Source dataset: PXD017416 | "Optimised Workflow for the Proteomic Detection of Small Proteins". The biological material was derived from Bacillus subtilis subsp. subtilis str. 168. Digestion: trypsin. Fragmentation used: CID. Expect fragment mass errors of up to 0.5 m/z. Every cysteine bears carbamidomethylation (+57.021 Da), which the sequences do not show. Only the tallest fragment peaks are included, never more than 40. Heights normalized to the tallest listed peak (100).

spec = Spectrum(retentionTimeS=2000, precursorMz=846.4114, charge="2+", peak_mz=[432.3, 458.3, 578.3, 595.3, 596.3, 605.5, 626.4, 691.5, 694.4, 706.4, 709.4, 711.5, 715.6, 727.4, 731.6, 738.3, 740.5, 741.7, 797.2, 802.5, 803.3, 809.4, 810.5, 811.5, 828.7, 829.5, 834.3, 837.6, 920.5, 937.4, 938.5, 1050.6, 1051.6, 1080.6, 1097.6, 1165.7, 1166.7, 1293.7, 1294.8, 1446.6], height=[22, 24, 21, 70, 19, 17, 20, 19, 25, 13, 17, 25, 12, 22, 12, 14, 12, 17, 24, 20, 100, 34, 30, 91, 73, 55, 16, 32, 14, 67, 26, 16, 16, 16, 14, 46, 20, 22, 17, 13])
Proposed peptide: VNGQQDIQDVYADVK
Confidence: 0.99
PTMs: none | Chemical formula: C72H114N20O27 | Precursor mass error: -4.7 ppm | Intensity explained: 51% | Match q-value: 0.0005 | Protein's organism: Bacillus subtilis | Termini: one end was not made by the enzyme
Assignments:
- y(5), 595.3
- y(8), 937.4
- y(10), 1165.7
- y(7), 809.4
- p-18^2, 837.6
- y(8) 13C, 938.5
- y(12)^2, 711.5
- y(6), 694.4
- y(14)^2, 797.2
- y(11), 1293.7
- y(4), 432.3
- a(7), 727.4
- y(5)-17, 578.3
- y(10) 13C, 1166.7
- y(5) 13C, 596.3
- y(11) 13C, 1294.8
- y(9), 1050.6
- b(10)-17, 1080.6
- b(10), 1097.6
- b(7)-17, 738.3
- y(8)-17, 920.5
- b(13), 1446.6